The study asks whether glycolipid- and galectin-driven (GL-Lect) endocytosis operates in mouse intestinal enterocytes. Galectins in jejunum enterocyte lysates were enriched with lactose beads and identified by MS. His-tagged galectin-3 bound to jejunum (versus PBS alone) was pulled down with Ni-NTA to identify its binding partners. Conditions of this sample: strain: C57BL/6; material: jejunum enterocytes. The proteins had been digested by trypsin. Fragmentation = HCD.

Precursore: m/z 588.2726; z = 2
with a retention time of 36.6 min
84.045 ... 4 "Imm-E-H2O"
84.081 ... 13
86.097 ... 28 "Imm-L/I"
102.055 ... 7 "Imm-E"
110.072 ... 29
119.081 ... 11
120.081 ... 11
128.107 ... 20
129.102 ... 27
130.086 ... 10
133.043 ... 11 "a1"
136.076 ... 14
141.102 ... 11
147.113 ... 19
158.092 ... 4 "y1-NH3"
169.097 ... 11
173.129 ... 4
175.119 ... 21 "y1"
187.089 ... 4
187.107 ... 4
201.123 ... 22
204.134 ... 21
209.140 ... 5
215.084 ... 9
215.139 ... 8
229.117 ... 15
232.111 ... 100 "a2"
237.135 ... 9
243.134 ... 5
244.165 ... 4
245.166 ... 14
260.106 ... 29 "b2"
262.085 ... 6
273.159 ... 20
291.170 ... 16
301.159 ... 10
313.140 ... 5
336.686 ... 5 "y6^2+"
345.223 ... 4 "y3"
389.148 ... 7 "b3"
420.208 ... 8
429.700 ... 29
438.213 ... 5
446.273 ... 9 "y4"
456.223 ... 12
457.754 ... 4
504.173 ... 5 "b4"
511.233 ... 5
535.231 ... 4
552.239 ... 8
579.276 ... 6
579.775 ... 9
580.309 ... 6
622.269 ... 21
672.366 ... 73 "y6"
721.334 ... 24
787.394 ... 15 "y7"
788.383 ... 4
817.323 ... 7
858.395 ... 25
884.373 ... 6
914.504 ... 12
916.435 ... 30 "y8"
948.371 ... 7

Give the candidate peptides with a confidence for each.
  C[Carbamidomethyl]VEDPETGLR: 99%

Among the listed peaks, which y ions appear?
y1, y3, y4, y6, y7 and y8.

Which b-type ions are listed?
b2, b3 and b4.

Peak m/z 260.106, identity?
The ion at m/z 260.106 is b2, corresponding to the first 2 residues (CV), charge 1+.